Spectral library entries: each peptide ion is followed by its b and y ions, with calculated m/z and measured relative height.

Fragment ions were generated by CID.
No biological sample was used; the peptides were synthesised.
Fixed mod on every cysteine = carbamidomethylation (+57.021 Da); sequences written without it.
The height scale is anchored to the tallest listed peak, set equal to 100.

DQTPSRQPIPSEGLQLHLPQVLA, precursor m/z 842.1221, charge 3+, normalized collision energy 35
#1 512.265 (11) = b9^2
#2 527.319 (4) = y5
#3 751.422 (17) = y14^2
#4 753.881 (4) = b14^2
#5 777.462 (4) = y7
#6 813.385 (54) = b7
#7 817.910 (9) = b15^2
#8 874.452 (9) = b16^2
#9 890.546 (2) = y8
#10 942.982 (7) = b17^2
#11 999.524 (22) = b18^2
#12 1023.522 (11) = b9
#13 1090.613 (11) = y20^2
#14 1112.079 (43) = b20^2
#15 1141.137 (4) = y21^2
#16 1161.614 (100) = b21^2
#17 1501.837 (2) = y14

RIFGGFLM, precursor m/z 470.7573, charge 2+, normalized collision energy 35
#1 150.058 (25) = y1
#2 263.142 (27) = y2
#3 270.192 (4) = b2
#4 339.690 (4) = b6^2
#5 396.232 (56) = b7^2
#6 410.211 (4) = y3
#7 417.261 (5) = b3
#8 524.254 (3) = y5
#9 531.304 (4) = b5
#10 671.322 (4) = y6
#11 678.372 (52) = b6
#12 791.456 (100) = b7

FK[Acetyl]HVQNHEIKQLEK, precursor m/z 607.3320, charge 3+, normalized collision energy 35
#1 276.155 (2) = y2
#2 318.181 (14) = b2
#3 389.239 (1) = y3
#4 444.263 (1) = y7^2
#5 455.240 (6) = b3
#6 467.238 (3) = b7^2
#7 512.793 (5) = y8^2
#8 517.298 (3) = y4
#9 531.759 (14) = b8^2
#10 554.309 (3) = b4
#11 569.814 (4) = y9^2
#12 588.301 (4) = b9^2
#13 633.844 (6) = y10^2
#14 645.393 (3) = y5
#15 652.349 (1) = b10^2
#16 682.367 (2) = b5
#17 683.378 (21) = y11^2
#18 716.378 (2) = b11^2
#19 751.907 (100) = y12^2
#20 758.477 (9) = y6
#21 772.920 (5) = b12^2
#22 796.410 (2) = b6
#23 837.442 (22) = b13^2
#24 887.520 (5) = y7
#25 933.469 (1) = b7
#26 1175.596 (1) = b9

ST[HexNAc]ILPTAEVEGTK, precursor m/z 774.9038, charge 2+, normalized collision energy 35
#1 305.182 (1) = y3
#2 392.166 (2) = b2
#3 466.240 (4) = y9^2
#4 522.782 (5) = y10^2
#5 533.293 (1) = y5
#6 579.324 (3) = y11^2
#7 618.334 (5) = b4
#8 662.336 (3) = y6
#9 731.388 (3) = y12^2
#10 733.373 (2) = y7
#11 834.420 (2) = y8
#12 931.473 (100) = y9
#13 1044.557 (18) = y10
#14 1157.641 (8) = y11